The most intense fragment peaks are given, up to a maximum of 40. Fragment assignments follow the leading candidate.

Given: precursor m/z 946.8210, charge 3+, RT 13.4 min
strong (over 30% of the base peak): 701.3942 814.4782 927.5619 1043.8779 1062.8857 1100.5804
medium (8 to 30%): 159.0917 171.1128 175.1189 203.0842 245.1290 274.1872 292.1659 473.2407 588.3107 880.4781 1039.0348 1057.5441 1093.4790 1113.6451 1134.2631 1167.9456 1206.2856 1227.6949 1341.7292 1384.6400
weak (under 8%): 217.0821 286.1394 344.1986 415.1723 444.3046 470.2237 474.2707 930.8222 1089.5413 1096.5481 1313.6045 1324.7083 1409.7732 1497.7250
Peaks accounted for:
175.1189,y1 +R
274.1872,y2 +V
474.2707,y4 +AE
588.3107,y5 +N
701.3942,y6 +L
814.4782,y7 +L
927.5619,y8 +L
1113.6451,y9 +W
1227.6949,y10 +N
1341.7292,y11 +N
292.1659,b2 +YK
1313.6045,b11
1384.6400,b12 +A
1497.7250,b13 +I
1324.7083,y11-17
217.0821,int ES
245.1290,int PF
344.1986,int PFV
415.1723,int NNW
473.2407,int PFVE
159.0917,immonium W
ID: YKPFVEFESGEAINNWLLLNAEVR
Confidence in the match: confident
Competing matches: none in contention
Modified residues: none
Theoretical neutral mass: 2837.4388 Da
Intensity explained: 50%
Measured neutral mass: 2837.441 Da

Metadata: Sample details: material: bacterial colonies isolated from retail chicken meat; medium: selective agar, microaerobic, 37 °C; extract: whole-cell lysate, in-gel trypsin digest. Proteins were cut into peptides with trypsin. Analysis was carried out on Orbitrap Exploris 240.